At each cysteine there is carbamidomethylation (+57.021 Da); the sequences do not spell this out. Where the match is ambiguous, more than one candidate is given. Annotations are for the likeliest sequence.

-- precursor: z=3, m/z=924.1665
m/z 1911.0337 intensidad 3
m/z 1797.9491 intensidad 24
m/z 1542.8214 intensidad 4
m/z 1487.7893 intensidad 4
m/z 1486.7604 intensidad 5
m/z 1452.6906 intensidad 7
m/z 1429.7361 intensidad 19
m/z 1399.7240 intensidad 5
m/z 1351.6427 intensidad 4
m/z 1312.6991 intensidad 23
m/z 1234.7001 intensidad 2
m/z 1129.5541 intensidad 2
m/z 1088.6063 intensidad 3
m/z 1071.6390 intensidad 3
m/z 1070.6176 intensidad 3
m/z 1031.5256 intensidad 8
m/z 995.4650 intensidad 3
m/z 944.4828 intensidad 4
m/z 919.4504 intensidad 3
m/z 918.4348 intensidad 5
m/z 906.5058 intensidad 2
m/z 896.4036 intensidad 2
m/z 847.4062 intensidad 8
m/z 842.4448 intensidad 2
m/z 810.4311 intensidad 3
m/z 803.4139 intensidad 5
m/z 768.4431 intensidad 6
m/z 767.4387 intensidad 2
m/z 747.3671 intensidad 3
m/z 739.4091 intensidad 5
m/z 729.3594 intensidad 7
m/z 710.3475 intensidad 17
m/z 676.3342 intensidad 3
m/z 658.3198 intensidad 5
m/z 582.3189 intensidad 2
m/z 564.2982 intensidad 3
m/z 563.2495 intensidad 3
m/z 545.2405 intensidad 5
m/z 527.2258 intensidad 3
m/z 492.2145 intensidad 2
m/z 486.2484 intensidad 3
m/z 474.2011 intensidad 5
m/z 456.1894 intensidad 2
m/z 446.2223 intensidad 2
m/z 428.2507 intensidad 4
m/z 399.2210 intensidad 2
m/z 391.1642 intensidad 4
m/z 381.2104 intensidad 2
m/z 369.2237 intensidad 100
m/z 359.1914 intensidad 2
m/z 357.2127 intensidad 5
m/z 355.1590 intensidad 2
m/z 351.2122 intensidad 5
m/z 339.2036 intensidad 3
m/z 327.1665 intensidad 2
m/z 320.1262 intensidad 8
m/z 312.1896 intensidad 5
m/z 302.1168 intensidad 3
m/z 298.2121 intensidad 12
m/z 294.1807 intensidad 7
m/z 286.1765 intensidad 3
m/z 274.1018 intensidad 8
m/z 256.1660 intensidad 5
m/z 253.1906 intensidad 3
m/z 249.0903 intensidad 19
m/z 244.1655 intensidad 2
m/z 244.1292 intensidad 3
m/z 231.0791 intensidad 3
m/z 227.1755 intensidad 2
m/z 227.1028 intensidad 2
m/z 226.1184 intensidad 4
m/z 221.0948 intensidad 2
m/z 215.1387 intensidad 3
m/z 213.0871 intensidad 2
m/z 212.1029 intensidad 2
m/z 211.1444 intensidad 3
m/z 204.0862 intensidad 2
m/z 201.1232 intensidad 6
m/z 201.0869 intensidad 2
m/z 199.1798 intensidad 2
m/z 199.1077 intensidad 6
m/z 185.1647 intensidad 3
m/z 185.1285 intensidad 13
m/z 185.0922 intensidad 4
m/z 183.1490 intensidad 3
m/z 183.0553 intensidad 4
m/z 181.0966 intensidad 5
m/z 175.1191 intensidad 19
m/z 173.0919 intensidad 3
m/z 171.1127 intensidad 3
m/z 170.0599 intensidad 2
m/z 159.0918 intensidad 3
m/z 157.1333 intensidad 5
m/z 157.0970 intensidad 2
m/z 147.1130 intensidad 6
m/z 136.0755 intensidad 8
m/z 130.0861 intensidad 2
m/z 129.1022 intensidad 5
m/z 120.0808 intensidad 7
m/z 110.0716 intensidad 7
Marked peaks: 369.2237: y(3), 1797.9491: y(17), 1312.6991: y(12), 175.1191: y(1), 249.0903: b(2), 710.3475: y(6), 185.1285: internal AL, 298.2121: internal LAI, 1031.5256: y(9), 847.4062: y(7), 320.1262: b(3), 294.1807: internal LPT-H2O, 729.3594: b(8)-H2O, 110.0716: imm H, 199.1077: internal PT, 201.1232: internal LS, 918.4348: y(8), 474.2011: b(5)-H2O, 181.0966: internal PT-H2O, 312.1896: internal LPT, 1486.7604: y(14), 157.1333: internal AL-CO, 545.2405: b(6)-H2O, 1399.7240: y(13), 256.1660: internal ALA, 351.2122: y(3)-H2O, 357.2127: internal ATAL, 658.3198: b(7)-H2O, 391.1642: b(4), 185.0922: b(2)-CH4SO, 226.1184: internal TAA-H2O, 183.1490: internal LP-CO, 211.1444: internal LP, 564.2982: y(10)-NH3(2+), 747.3671: b(8), 563.2495: b(6), 171.1127: internal PT-CO, 302.1168: b(3)-H2O, 244.1292: internal TAA, 173.0919: internal TA, 676.3342: b(7), 231.0791: b(2)-H2O, 286.1765: internal TAL, 1911.0337: y(18), 215.1387: internal TL, 327.1665: b(4)-CH4SO, 399.2210: internal PTLS, 221.0948: a(2), 213.0871: internal DP, 842.4448: b(9)-H2O, 199.1798: internal IL-CO, 227.1755: internal IL, 492.2145: b(5), 227.1028: internal PE
Best hit: M[+15.9949]TAATALAILPTLSSPALLAHPEDPPR, probability 0.99
Chemical formula: C123H204N32O38S
Calculated monoisotopic mass: 2769.4735 Da
Intensity explained: 71%
Bond coverage: 18 of 26
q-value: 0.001
Stretches of unproven order: M1-T2, P11-L13, P16-L18, P22-D24

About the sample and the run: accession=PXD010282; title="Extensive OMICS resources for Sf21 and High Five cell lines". The study's record names Spodoptera frugiperda and Trichoplusia ni. The proteins underwent trypsin digestion. Where isotope peaks gave a fragment's charge, it was converted to its singly charged m/z.